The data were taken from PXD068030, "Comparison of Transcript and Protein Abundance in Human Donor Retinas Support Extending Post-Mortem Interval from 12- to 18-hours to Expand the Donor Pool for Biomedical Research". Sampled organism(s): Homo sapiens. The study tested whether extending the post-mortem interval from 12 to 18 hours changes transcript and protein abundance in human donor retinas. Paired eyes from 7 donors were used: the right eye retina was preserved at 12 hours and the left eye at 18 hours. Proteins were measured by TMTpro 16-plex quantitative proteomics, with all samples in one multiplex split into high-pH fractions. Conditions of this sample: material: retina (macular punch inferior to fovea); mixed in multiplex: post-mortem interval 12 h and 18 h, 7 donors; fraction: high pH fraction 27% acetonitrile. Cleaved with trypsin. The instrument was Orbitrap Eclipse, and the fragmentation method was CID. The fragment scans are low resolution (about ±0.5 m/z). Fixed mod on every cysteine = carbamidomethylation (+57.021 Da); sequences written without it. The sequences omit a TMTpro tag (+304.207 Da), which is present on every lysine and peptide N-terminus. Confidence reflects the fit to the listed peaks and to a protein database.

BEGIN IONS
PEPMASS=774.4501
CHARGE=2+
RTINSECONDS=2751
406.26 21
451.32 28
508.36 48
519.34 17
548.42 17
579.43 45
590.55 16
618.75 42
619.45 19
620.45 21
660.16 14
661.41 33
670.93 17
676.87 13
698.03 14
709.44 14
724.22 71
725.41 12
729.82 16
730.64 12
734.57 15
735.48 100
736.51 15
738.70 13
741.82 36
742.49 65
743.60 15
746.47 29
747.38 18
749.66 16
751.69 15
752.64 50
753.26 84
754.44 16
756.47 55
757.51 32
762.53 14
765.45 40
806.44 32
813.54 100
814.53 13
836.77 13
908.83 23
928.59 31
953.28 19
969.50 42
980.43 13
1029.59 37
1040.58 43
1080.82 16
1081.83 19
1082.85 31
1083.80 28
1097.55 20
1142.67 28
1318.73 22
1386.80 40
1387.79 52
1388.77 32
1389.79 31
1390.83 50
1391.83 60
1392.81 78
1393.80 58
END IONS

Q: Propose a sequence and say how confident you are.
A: TITDAYAGK (99%)

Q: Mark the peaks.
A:
406.26,b1
451.32,y1
508.36,y2
519.34,b2
579.43,y3
620.45,b3
735.48,b4
736.51,b4+i
742.49,y4
743.60,y4+i
765.45,precursor-18^2
806.44,b5
813.54,y5
814.53,y5+i
928.59,y6
969.50,b6
1029.59,y7
1040.58,b7
1097.55,b8
1142.67,y8

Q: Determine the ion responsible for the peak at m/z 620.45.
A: The peak at m/z 620.45 comes from b3, that is, the first 3 residues (TIT), charge 1+.

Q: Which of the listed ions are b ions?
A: b1, b2, b3, b4, b5, b6, b7 and b8.